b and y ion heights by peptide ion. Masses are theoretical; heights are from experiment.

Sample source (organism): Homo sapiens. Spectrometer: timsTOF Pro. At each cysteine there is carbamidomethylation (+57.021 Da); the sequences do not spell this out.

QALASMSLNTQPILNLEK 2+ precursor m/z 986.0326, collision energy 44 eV
313.187;591 = b3
384.224;512 = b4
471.256;536 = b5
503.282;631 = y4
602.297;607 = b6
616.366;999 = y5
689.329;807 = b7
729.451;488 = y6
802.413;360 = b8
826.503;416 = y7
916.456;416 = b9
954.562;559 = y8
1055.609;735 = y9
1169.652;807 = y10
1282.737;448 = y11
1369.769;623 = y12
1500.809;72 = y13
1587.841;96 = y14
1658.878;456 = y15

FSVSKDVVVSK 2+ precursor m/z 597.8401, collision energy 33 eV
421.208;623 = b4
432.282;478 = y4
531.350;734 = y5
664.330;572 = b6
763.398;999 = b7
774.472;717 = y7

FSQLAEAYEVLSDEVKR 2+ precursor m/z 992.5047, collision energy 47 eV
363.166;508 = b3
476.250;77 = b4
547.287;190 = b5
646.352;568 = y5
676.330;86 = b6
733.384;319 = y6
747.367;405 = b7
846.468;999 = y7
945.536;508 = y8
1039.473;766 = b9
1074.579;646 = y9
1251.626;663 = b11
1308.679;706 = y11
1437.722;542 = y12

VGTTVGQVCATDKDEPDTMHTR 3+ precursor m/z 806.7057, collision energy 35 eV
258.145;303 = b3
323.160;397 = y5++
359.193;376 = b4
458.261;269 = b5
515.282;324 = b6
645.314;282 = y5
672.796;585 = y11++
716.840;512 = b14++
723.320;465 = y12++
742.409;346 = b8
781.362;376 = b15++
838.854;295 = y14++
857.393;478 = y7
888.388;307 = y15++
902.440;171 = b9
952.417;290 = y16++
980.928;999 = y17++
986.436;393 = y8
1030.462;577 = y18++
1071.975;384 = b20++
1080.986;559 = y19++
1101.463;290 = y9
1131.510;495 = y20++
1160.021;521 = y21++
1189.552;120 = b12
1229.558;209 = y10
1344.585;290 = y11
1516.670;431 = y13

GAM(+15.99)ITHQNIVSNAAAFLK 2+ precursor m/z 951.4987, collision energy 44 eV
389.185;788 = b4
490.233;641 = b5
549.340;284 = y5
627.292;999 = b6
755.350;455 = b7
821.452;512 = y8
869.393;455 = b8
920.520;796 = y9
982.477;479 = b9
1081.546;634 = b10
1412.765;837 = y13

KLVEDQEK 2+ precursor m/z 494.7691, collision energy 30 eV
242.186;292 = b2
276.155;450 = y2
470.297;333 = b4
519.241;414 = y4
648.284;531 = y5
747.352;999 = y6
842.425;194 = b7
860.436;810 = y7

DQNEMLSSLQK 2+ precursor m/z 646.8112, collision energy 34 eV
244.093;80 = b2
358.136;460 = b3
475.287;742 = y4
487.178;690 = b4
562.320;407 = y5
618.219;477 = b5
675.404;999 = y6
806.444;858 = y7
935.487;628 = y8
1049.530;318 = y9

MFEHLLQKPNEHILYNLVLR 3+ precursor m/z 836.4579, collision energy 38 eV
288.203;660 = y2
387.271;193 = y3
408.159;226 = b3
545.218;435 = b4
570.848;749 = y9++
635.369;999 = y10++
658.302;926 = b5
771.386;354 = b6
777.462;500 = y6
809.414;910 = b13++
865.956;886 = b14++
868.994;822 = y14++
890.546;290 = y7
899.444;524 = b7
925.536;781 = y15++
947.488;508 = b15++
982.078;556 = y16++
1003.630;886 = y8
1027.539;677 = b8
1050.607;282 = y17++
1110.585;991 = b18++
1140.689;814 = y9
1167.127;548 = b19++
1188.663;500 = y19++

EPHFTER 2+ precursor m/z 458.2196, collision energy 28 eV
304.162;162 = y2
364.162;207 = b3
405.209;266 = y3
552.278;999 = y4
689.337;457 = y5
786.389;383 = y6

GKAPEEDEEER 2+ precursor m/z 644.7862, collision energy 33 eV
257.161;862 = b3
483.256;358 = b5
677.274;473 = y5
727.326;852 = b7
806.316;957 = y6
935.359;894 = y7
1032.412;999 = y8
1103.449;641 = y9

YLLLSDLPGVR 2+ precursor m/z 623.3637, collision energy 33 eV
277.155;484 = b2
390.239;999 = b3
428.262;509 = y4
541.346;829 = y5
656.373;390 = y6
743.405;829 = y7
856.489;961 = y8
969.573;748 = y9

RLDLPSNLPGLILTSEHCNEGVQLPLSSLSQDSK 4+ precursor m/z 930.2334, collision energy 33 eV
477.230;352 = y4
498.303;225 = b4
531.277;514 = y10++
532.298;739 = b10++
587.819;774 = y11++
677.346;456 = y6
764.378;421 = y7
851.411;491 = y8
909.515;491 = b8
964.495;260 = y9
1061.547;999 = y10
1063.589;58 = b10
1130.573;531 = b20++
1159.084;439 = b21++
1174.631;370 = y11
1208.618;306 = b22++
1272.647;670 = b23++
1329.189;300 = b24++

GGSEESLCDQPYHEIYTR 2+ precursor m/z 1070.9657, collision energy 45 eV
439.230;956 = y3
460.167;878 = b5
552.314;999 = y4
681.357;460 = y5
935.341;591 = b9
981.479;799 = y7
1063.400;573 = b10
1078.532;348 = y8
1206.590;339 = y9
1681.764;460 = y13

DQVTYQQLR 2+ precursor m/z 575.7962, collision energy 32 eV
244.093;235 = b2
343.161;340 = b3
444.209;272 = b4
544.320;592 = y4
707.383;316 = y5
808.431;999 = y6
907.500;552 = y7
976.473;330 = b8